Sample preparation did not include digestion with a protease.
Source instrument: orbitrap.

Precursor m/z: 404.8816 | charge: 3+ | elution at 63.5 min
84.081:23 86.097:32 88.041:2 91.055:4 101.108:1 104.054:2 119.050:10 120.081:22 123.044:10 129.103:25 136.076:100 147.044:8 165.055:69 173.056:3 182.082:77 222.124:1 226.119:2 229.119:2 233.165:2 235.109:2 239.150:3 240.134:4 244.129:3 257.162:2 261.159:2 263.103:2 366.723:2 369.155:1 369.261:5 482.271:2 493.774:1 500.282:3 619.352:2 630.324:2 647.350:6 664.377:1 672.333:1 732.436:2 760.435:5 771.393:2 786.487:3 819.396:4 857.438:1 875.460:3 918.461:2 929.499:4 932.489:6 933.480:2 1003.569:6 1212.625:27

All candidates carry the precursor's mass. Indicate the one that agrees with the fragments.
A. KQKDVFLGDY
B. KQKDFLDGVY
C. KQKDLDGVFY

The answer is B.

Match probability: 99%
What each peak is: 182.082 = y1, 257.162 = b2, 500.282 = b4, 647.350 = b5, 760.435 = b6, 875.460 = b7, 932.489 = b8, 239.150 = b2-H2O, 240.134 = b2-NH3, 482.271 = b4-H2O, 630.324 = b5-NH3, 101.108 = a1, 619.352 = a5, 732.436 = a6, 1212.625 = parent, 173.056 = int DG, 229.119 = int LD, 233.165 = int FL-CO, 235.109 = int DF-CO, 244.129 = int KD, 261.159 = int FL, 263.103 = int DF, 84.081 = imm K-NH3, 86.097 = imm L/I, 88.041 = imm D, 120.081 = imm F, 136.076 = imm Y